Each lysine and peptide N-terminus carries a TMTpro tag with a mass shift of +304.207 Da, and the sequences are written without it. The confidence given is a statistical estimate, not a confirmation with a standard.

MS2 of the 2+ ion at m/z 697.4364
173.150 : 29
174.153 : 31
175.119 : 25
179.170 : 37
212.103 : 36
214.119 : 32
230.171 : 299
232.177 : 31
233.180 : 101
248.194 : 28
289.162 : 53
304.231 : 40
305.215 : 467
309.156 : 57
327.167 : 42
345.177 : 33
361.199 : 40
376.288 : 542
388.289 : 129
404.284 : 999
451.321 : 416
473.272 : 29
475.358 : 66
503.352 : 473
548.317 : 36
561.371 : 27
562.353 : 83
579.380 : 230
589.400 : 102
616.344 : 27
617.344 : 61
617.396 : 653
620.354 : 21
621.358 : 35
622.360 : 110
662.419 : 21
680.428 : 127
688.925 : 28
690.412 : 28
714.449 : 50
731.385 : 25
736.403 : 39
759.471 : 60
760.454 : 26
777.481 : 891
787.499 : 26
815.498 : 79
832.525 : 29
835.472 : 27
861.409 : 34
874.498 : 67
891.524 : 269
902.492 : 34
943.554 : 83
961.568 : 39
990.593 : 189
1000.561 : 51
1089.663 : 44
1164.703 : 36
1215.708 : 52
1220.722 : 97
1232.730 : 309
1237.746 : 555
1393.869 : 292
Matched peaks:
451.321 → y1 +K
579.380 → y2 +Q
680.428 → y3 +T
777.481 → y4 +P
891.524 → y5 +N
990.593 → y6 +V
404.284 → b1 +V
503.352 → b2 +V
617.396 → b3 +N
714.449 → b4 +P
815.498 → b5 +T
943.554 → b6 +Q
561.371 → y2-H2O
562.353 → y2-NH3
662.419 → y3-H2O
759.471 → y4-H2O
760.454 → y4-NH3
874.498 → y5-NH3
376.288 → a1
475.358 → a2
589.400 → a3
787.499 → a5
688.925 → p-NH3++
1393.869 → p
212.103 → internal-NP
214.119 → internal-VN
309.156 → internal-PTQ-H2O
327.167 → internal-PTQ
305.215 → whole tag
Best match: VVNPTQK
Match probability: 0.99
Molecular formula: C50[13C]14H110N12[15N]4O17
Error: -0.2 ppm
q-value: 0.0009
Observed mass: 1392.858 Da
Residues the ladder does not order: none

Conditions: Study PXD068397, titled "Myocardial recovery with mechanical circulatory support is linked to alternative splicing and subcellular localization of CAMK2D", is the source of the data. Species of origin: Homo sapiens. Digestion enzyme: trypsin. Instrument: Q Exactive HF-X. These are deconvoluted peaks, so an ion of higher charge, the precursor included, can appear at its 1+ m/z.